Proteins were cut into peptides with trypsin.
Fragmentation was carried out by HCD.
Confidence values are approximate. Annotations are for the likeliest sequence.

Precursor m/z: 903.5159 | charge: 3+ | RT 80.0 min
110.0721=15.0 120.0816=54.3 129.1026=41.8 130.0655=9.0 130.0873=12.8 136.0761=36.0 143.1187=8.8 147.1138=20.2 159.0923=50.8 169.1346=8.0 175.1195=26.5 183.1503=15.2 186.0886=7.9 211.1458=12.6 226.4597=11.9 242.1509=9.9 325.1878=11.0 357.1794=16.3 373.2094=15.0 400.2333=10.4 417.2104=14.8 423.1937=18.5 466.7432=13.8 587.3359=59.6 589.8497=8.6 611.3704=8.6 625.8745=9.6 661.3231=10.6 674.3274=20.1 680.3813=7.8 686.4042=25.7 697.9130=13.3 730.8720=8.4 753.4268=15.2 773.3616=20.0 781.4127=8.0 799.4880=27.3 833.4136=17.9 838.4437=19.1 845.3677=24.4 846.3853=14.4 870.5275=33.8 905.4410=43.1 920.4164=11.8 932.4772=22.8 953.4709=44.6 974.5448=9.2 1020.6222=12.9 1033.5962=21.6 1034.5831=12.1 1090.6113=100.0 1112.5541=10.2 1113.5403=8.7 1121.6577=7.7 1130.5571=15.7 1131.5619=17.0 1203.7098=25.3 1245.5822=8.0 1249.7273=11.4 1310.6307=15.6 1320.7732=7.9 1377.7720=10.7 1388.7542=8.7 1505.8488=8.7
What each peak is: 1090.6113 (y10), 587.3359 (y5), 136.0761 (immonium Y), 870.5275 (y8), 799.4880 (y7), 175.1195 (y1), 686.4042 (y6), 1033.5962 (y9), 357.1794 (b3), 753.4268 (b15 2+), 1020.6222 (b9), 1249.7273 (b12), 242.1509 (b2), 1505.8488 (b15), 589.8497 (b11 2+), 1320.7732 (b13)
Peptide call: (+42.01)-AKDPVRVLVTGAAGQIGYALVPMIAR
Probability: 0.90
Next best: AK(+42.01)DPVRVLVTGAAGQIGYALVPMIAR 0.05
The fragments leave the site open.
Elemental formula: C122H206N34O33S | Calculated monoisotopic mass: 2707.5207 Da | Precursor error: +1.9 ppm | Bonds covered: 14 of 25 | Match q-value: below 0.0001 | Neutral mass: 2707.526 Da | Order taken from the database: A1-K2, P4-V9, T10-G11, G14-Q15, P22-A25